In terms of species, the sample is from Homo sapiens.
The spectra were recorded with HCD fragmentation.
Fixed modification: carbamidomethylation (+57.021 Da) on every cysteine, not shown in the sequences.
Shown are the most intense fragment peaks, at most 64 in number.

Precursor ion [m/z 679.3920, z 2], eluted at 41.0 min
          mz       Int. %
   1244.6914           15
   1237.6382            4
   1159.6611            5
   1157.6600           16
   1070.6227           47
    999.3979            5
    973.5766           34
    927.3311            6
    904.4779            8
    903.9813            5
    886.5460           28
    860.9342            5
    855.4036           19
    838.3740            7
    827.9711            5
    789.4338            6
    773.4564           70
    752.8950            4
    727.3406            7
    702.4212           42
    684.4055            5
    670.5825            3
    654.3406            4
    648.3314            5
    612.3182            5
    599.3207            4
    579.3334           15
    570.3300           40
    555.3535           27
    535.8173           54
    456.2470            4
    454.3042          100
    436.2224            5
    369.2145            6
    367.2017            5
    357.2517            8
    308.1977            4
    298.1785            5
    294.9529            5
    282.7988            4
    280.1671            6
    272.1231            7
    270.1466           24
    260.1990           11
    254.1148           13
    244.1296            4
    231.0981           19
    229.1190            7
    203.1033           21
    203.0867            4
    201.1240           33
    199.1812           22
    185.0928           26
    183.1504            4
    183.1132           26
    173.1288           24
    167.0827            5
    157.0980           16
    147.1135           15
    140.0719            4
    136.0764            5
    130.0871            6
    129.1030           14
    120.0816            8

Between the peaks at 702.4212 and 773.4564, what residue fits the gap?
Here the gap is 71.0352, a match for alanine (A) with its residue mass of 71.0371.

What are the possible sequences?
LSSPSLAFTPPIK, very strong

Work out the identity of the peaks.
454.3042 y4
773.4564 y7
535.8173 y10²⁺
1070.6227 y10
702.4212 y6
570.3300 y11-H2O²⁺
973.5766 y9
201.1240 b2
886.5460 y8
555.3535 y5
185.0928 SP internal
183.1132 b2-H2O
270.1466 b3-H2O
173.1288 a2
1157.6600 y11
157.0980 SP-CO internal
579.3334 y11²⁺
1244.6914 y12
147.1135 y1
129.1030 y1-H2O
254.1148 SSP-H2O internal
260.1990 y2
357.2517 y3
904.4779 b9
120.0816 immonium F
272.1231 SSP internal
130.0871 y1-NH3
369.2145 PSLA internal
280.1671 PSL-H2O internal
684.4055 y6-H2O
167.0827 SP-H2O internal
298.1785 PSL internal
367.2017 b4-H2O
308.1977 PPI internal

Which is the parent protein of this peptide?
Nucleoporin NUP35 (NUP35, Q8NFH5), residues 257 to 269.

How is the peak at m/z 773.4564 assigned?
Peak at m/z 773.4564, assigned y7: the last 7 residues (AFTPPIK), charge 1+.

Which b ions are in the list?
b2 and b9.